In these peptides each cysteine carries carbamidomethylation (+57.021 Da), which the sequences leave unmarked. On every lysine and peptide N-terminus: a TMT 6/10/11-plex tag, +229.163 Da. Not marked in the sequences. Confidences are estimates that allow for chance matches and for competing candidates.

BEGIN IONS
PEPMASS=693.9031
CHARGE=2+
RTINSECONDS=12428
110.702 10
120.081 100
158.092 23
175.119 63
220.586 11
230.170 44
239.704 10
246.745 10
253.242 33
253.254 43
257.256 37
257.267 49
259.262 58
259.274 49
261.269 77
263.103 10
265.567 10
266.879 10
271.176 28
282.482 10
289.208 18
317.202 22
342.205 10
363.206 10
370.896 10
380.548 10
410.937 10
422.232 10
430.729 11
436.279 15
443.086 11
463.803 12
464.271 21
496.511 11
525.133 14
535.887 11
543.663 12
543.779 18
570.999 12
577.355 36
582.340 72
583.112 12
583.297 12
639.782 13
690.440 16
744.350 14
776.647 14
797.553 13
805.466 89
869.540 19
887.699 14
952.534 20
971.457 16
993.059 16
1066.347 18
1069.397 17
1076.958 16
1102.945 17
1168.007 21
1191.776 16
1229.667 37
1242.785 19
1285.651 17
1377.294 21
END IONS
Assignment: SFLLDFFLR
Confidence: high
Close rivals: n/a
Calculated monoisotopic mass: 1385.7910 Da
Precursor mass error: +0.5 ppm
Bond coverage: 7 of 8
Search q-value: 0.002
Source protein: Atlastin (MGAL_10B030732, A0A8B6CTY3)
Residues: 66-74
Protein's organism: Mytilus galloprovincialis
Observed mass: 1385.792 Da
Residues the ladder does not order: F7-L8
Labelled peaks: 120.081 is F immonium, 158.092 is y1-17, 175.119 is y1, 230.170 is intact tag, 271.176 is y2-17, 289.208 is a1, 317.202 is b1, 342.205 is internal LLD, 436.279 is a2, 464.271 is b2, 577.355 is b3, 582.340 is y4, 690.440 is b4, 805.466 is b5, 952.534 is b6

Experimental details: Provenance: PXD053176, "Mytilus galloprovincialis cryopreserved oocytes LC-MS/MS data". Derived from Mytilus galloprovincialis. Sample conditions: material: oocytes; multiplexed conditions: seawater control, DMSO 1.5 M, ethylene glycol 1.5 M, each cryoprotectant with flash freezing or monitored slow freezing; fraction: 8. The enzyme used for digestion was trypsin. The spectra were recorded on LTQ Orbitrap Elite.